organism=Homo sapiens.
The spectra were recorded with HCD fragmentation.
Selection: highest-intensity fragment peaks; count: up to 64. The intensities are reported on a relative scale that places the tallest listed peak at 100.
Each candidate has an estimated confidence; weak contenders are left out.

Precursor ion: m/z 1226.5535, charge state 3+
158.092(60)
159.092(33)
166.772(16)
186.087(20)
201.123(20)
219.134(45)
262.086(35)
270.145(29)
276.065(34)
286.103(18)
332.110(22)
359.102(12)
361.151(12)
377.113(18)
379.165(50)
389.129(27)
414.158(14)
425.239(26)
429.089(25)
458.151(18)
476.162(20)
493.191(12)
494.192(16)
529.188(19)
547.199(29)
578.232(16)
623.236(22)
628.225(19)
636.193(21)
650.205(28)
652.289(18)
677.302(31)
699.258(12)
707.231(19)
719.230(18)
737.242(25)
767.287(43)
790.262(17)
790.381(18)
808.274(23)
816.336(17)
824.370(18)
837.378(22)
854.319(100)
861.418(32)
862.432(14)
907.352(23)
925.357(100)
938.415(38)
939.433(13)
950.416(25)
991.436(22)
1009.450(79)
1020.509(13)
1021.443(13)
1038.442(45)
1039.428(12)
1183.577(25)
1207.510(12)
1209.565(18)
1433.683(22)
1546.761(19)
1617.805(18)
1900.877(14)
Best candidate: NAPTVC[Carbamidomethyl]GHTAPVLDIAWC[Carbamidomethyl]PHNDNVIASGSEDC[Carbamidomethyl]TV
How sure: 90%
Theoretical neutral mass: 3676.6345 Da; Precursor error: +1.1 ppm; Explained intensity: 63%; Bonds covered: 14 of 33; Taxon: Homo sapiens
Annotated peaks:
158.092,a2
159.092,immonium W
186.087,b2
201.123,y2-H2O
219.134,y2
262.086,C[Carbamidomethyl]T internal
270.145,APT internal
276.065,DC[Carbamidomethyl] internal
332.110,SED internal
359.102,DC[Carbamidomethyl]T-H2O internal
361.151,y3-H2O
377.113,DC[Carbamidomethyl]T internal
379.165,y3
389.129,GSED internal
425.239,PVLD internal
494.192,y4
578.232,PHNDN internal
623.236,y5
652.289,PTVC[Carbamidomethyl]GH internal
677.302,PHNDNV internal
767.287,y7
854.319,y8
907.352,y9-H2O
925.357,y9
938.415,b9
991.436,b10-H2O
1009.450,b10
1038.442,y10
1433.683,b14
1546.761,b15
1617.805,b16